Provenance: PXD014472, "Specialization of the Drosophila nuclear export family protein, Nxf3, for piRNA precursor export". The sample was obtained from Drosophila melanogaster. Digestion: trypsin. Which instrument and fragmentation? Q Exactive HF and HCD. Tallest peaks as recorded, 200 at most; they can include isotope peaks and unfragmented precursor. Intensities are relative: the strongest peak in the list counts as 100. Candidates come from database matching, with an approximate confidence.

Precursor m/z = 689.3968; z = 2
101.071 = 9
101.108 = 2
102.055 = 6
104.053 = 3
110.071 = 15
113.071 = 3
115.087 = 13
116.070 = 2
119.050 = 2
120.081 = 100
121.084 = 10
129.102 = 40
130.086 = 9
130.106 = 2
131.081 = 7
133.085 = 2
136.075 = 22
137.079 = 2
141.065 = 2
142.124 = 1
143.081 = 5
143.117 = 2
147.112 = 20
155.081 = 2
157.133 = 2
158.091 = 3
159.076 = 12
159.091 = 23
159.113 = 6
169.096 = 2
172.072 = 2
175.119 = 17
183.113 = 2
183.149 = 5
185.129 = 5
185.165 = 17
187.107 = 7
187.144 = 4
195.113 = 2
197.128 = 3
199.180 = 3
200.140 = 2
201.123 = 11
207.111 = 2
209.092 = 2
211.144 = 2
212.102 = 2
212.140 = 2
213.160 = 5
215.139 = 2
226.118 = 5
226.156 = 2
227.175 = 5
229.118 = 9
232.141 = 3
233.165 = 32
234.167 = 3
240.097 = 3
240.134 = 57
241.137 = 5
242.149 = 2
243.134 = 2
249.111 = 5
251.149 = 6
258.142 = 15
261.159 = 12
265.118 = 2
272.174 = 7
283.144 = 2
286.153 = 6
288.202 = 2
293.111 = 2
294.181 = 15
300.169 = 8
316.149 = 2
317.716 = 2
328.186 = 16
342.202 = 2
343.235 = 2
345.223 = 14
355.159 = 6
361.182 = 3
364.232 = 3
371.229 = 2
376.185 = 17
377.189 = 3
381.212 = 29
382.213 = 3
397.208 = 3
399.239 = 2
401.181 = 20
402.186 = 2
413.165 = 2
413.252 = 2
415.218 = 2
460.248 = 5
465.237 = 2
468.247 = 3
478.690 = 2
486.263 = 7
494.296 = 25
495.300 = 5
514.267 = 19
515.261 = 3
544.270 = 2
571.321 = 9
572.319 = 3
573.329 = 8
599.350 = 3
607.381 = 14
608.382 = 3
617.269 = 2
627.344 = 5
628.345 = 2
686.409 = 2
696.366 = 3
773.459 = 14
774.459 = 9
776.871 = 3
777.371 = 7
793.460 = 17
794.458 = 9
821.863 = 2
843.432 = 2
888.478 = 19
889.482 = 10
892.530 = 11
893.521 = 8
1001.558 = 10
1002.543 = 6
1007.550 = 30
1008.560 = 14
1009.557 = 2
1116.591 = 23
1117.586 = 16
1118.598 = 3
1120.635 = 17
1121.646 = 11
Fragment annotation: 101.108 is imm. K | 120.081 is imm. F | 121.084 is imm. F isotope | 129.102 is y1-H2O | 130.086 is y1-NH3 | 130.106 is y1-H2O isotope | 131.081 is a2 | 141.065 is b2-H2O | 147.112 is y1 | 159.076 is b2 | 159.091 is imm. W | 159.113 is int. SV-CO | 169.096 is int. SV-H2O | 183.113 is int. LS-H2O | 185.165 is int. VI-CO | 187.107 is int. SV | 199.180 is int. IL-CO | 201.123 is int. LS | 213.160 is int. VI | 227.175 is int. IL | 229.118 is int. ID | 240.134 is b3-H2O | 241.137 is b3-H2O isotope | 258.142 is b3 | 272.174 is int. WI-CO | 286.153 is int. VW | 294.181 is y2 | 300.169 is int. WI | 328.186 is int. VID | 343.235 is a4 | 371.229 is b4 | 381.212 is y3 | 382.213 is y3 isotope | 399.239 is int. VWI | 401.181 is int. DVW | 402.186 is int. DVW isotope | 413.252 is int. WIL | 415.218 is int. SVID | 468.247 is b5-H2O | 494.296 is y4 | 495.300 is y4 isotope | 514.267 is int. IDVW | 607.381 is y5 | 608.382 is y5 isotope | 793.460 is y6 | 794.458 is y6 isotope | 892.530 is y7 | 1007.550 is y8 | 1008.560 is y8 isotope | 1009.557 is y8 2nd isotope | 1120.635 is y9 | 1121.646 is y9 isotope
Top candidate: ASVIDVWILSFK, secure
Precursor mass error: +6.3 ppm
Intensity explained: 58%
Bonds covered: 10 of 11
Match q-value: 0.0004
From protein: Isoleucine--tRNA ligase, cytoplasmic (IleRS, Q8MSW0)
Position in protein: 705-716
Taxon: Drosophila melanogaster